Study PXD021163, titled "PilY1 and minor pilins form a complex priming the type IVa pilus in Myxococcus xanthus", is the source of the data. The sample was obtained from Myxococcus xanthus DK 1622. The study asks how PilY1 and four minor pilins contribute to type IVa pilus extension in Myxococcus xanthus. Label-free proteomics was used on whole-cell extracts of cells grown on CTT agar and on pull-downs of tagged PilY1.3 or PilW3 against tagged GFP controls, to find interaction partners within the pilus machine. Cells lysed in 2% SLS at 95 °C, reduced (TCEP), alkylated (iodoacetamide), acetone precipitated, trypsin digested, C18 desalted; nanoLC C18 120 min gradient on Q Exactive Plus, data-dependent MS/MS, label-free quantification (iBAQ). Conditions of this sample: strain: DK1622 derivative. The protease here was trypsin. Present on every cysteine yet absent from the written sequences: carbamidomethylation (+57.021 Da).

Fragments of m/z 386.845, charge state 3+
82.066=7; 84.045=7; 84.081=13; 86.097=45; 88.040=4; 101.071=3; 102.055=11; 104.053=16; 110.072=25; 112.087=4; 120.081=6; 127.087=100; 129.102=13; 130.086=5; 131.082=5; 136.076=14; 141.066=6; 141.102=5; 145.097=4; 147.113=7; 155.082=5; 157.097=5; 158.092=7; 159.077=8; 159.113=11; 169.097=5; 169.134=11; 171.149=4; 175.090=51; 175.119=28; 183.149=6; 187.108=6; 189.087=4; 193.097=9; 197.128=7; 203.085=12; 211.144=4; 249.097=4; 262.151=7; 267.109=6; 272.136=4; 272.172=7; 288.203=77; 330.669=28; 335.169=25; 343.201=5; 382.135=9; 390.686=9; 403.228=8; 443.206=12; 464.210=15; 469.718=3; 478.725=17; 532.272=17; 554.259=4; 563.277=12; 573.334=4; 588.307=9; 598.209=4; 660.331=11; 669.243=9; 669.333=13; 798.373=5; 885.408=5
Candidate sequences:
1) AMASEHEDLR - confident, 99%
Chemical formula: C46H75N15O18S
Calculated monoisotopic mass: 1157.5135 Da
Intensity explained: 54%
Bonds covered: 8 of 9
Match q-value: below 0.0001
Protein: WD domain G-beta repeat/PBS lyase HEAT-like repeat protein (MXAN_0142, Q1DFZ8)
Precursor neutral mass: 1157.513 Da
Order taken from the database: A1-M2
Identified fragments:
288.203 y2
175.090 a2
86.097 immonium L/I
175.119 y1
110.072 immonium H
335.169 y5++
532.272 y4
478.725 y8++
104.053 immonium M
669.333 y5
203.085 b2
443.206 y7++
102.055 immonium E
390.686 y6-H2O++
382.135 HED internal
403.228 y3
159.077 AS internal
84.045 immonium E-H2O
158.092 y1-NH3
267.109 EH internal
141.066 AS-H2O internal
131.082 AS-CO internal
885.408 y7
798.373 y6
88.040 immonium D
249.097 EH-H2O internal
112.087 immonium R-NH3
469.718 y8-H2O++